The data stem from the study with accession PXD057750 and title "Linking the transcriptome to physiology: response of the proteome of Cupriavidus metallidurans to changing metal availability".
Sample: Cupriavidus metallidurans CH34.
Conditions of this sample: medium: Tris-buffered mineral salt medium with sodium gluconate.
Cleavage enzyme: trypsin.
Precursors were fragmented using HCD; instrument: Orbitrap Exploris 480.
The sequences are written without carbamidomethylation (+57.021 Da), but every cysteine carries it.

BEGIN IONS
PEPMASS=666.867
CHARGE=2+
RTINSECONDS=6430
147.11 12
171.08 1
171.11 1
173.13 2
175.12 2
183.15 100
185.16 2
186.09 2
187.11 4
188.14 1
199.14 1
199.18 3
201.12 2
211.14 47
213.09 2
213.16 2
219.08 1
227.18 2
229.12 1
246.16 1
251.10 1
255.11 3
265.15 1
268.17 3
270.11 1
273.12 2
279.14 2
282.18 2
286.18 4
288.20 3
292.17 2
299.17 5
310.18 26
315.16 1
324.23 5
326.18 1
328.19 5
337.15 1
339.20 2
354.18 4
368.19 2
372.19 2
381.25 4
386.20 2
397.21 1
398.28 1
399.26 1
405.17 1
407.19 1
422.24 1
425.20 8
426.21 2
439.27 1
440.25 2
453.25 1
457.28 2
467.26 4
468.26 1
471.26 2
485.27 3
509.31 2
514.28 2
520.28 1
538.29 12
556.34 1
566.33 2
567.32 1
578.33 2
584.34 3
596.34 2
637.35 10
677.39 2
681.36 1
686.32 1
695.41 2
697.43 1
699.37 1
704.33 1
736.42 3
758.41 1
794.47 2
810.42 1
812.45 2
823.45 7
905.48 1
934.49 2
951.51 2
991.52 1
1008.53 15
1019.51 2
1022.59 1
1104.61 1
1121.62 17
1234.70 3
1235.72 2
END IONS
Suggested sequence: LSLNFQNIDIR
How sure: 0.90
Runners-up: n/a
Modifications: none | Chemical formula: C59H97N17O18 | Theoretical neutral mass: 1331.7197 Da | Explained intensity: 4% | Backbone bonds with an ion: 6 of 10 | Protein: Pili assembly protein PilQ (pilQ, Q1LI86) | Residues the ladder does not order: L1-S2, Q6-D9
Explained peaks:
a2: 173.13
y1: 175.12
b2: 201.12
y2: 288.20
y3-NH3: 386.20
y7(2+): 453.25
y6: 758.41
y7: 905.48
y8: 1019.51